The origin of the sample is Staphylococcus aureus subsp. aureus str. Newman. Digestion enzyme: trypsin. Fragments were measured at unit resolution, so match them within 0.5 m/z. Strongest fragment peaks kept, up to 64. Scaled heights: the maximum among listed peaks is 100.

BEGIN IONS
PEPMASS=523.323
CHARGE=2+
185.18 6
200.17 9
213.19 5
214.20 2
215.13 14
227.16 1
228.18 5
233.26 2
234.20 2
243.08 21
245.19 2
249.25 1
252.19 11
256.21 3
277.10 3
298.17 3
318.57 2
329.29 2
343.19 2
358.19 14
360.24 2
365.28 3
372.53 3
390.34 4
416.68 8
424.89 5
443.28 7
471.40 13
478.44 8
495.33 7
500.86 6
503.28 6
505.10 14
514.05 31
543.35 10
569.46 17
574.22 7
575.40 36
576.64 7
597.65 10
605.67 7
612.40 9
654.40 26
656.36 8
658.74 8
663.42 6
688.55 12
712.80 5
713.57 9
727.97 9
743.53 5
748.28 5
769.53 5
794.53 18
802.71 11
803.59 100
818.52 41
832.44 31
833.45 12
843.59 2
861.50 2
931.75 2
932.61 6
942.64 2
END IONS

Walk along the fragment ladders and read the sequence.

The uncharged mass of the precursor at m/z 523.323 (2+) is 1044.631 Da.

Reading the y ions from the C-terminus, with water plus a proton (19.018) as the start:
y ion 252.19: +233.17 = residues not identified by this step
y ion 365.28: +113.09 = L/I
y ion 478.44: +113.16 = L/I
y ion 575.40: +96.96 = P
y ion 688.55: +113.15 = L/I
y ion 803.59: +115.04 = D
y ion 932.61: +129.02 = E
Step from the last y ion to MH+: 113.03 = L/I

b ladder, starting at 1.007 for a proton, read from the N-terminus:
b2 243.08: +242.07 = a gap that may be E + L/I, or K/Q + N (this step gives no order)
b3 358.19: +115.11 = D
b4 471.40: +113.21 = L/I
b ion 794.53: +323.13 = a gap that may be C(+57.02) + Y, or H + W (this step gives no order)
From the end of the b ladder to the whole peptide (MH+, less water): 233.10 = residues not identified by this step

What the steps support is LEDLPLL{233.17}; they leave the rest open. I and L are not distinguished.

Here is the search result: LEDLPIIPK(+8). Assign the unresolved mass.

- PK(+8): calculated 233.162, observed 233.17
Its calculated mass is 1044.631 Da, and the precursor gives 1044.631.

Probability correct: 99%
Fragment annotation: 252.19 is y2+; 365.28 is y3+; 478.44 is y4+; 575.40 is y5+; 688.55 is y6+; 803.59 is y7+; 932.61 is y8+; 243.08 is b2+; 358.19 is b3+; 471.40 is b4+; 794.53 is b7+; 234.20 is y2-H2O+; 663.42 is b6-H2O+; 215.13 is a2+; 443.28 is a4+; 514.05 is prec-H2O++